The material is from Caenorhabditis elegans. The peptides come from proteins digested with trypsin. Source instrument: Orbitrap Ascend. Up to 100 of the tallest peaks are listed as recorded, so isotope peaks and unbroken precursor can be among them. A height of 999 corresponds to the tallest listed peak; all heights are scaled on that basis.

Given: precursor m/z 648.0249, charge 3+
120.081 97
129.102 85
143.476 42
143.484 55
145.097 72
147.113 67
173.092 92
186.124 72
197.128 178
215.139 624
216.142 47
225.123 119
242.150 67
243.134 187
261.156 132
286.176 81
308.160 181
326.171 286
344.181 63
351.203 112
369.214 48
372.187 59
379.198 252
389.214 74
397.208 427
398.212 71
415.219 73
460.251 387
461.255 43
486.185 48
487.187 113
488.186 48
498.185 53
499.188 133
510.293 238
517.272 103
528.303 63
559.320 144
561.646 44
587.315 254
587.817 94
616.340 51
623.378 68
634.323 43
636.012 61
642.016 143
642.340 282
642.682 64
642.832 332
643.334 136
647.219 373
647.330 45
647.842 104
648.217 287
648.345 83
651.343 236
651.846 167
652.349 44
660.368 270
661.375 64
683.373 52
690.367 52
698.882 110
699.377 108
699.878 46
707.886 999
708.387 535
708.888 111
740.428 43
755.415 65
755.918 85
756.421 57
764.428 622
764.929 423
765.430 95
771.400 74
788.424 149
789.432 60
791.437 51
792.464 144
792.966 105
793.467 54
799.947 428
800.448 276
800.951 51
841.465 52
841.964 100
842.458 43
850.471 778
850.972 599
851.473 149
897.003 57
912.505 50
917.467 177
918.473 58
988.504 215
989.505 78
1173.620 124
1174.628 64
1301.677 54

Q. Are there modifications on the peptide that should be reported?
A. Yes, the peptide carries carbamidomethylation on K8.

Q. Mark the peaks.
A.
* 147.113 = y_1
* 261.156 = y_2
* 389.214 = y_3
* 460.251 = y_4
* 559.320 = y_5
* 660.368 = y_6
* 788.424 = y_7
* 917.467 = y_8
* 988.504 = y_9
* 1173.620 = y_10
* 587.315 = y_10²⁺
* 1301.677 = y_11
* 651.343 = y_11²⁺
* 707.886 = y_12²⁺
* 764.428 = y_13²⁺
* 799.947 = y_14²⁺
* 850.471 = y_15²⁺
* 243.134 = b_2
* 344.181 = b_3
* 415.219 = b_4
* 528.303 = b_5
* 841.465 = b_15²⁺
* 129.102 = y_1-H2O
* 372.187 = y_3-NH3
* 771.400 = y_7-NH3
* 642.832 = y_11-NH3²⁺
* 698.882 = y_12-H2O²⁺
* 755.918 = y_13-NH3²⁺
* 791.437 = y_14-NH3²⁺
* 841.964 = y_15-NH3²⁺
* 225.123 = b_2-H2O
* 326.171 = b_3-H2O
* 397.208 = b_4-H2O
* 510.293 = b_5-H2O
* 623.378 = b_6-H2O
* 683.373 = b_12-H2O²⁺
* 215.139 = a_2
* 642.016 = precursor-H2O³⁺
* 145.097 = TA-CO internal
* 173.092 = TA internal
* 242.150 = LQ internal
* 286.176 = LTA internal
* 216.142 = a_2 iso1
* 398.212 = b_4-H2O iso1
* 461.255 = y_4 iso1
* 587.817 = y_10²⁺ iso1
* 643.334 = y_11-NH3²⁺ iso1
* 651.846 = y_11²⁺ iso1
* 652.349 = y_11²⁺ iso2
* 661.375 = y_6 iso1
* 708.387 = y_12²⁺ iso1
* 708.888 = y_12²⁺ iso2
* 756.421 = y_13-NH3²⁺ iso1
* 764.929 = y_13²⁺ iso1
* 765.430 = y_13²⁺ iso2
* 789.432 = y_7 iso1
* 800.448 = y_14²⁺ iso1
* 800.951 = y_14²⁺ iso2
* 842.458 = y_15-NH3²⁺ iso1
* 850.972 = y_15²⁺ iso1
* 851.473 = y_15²⁺ iso2
* 918.473 = y_8 iso1
* 989.505 = y_9 iso1
* 1174.628 = y_10 iso1

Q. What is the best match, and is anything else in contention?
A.
1. ELTALLQK[+57.0215]AEQTVAQNK - 90%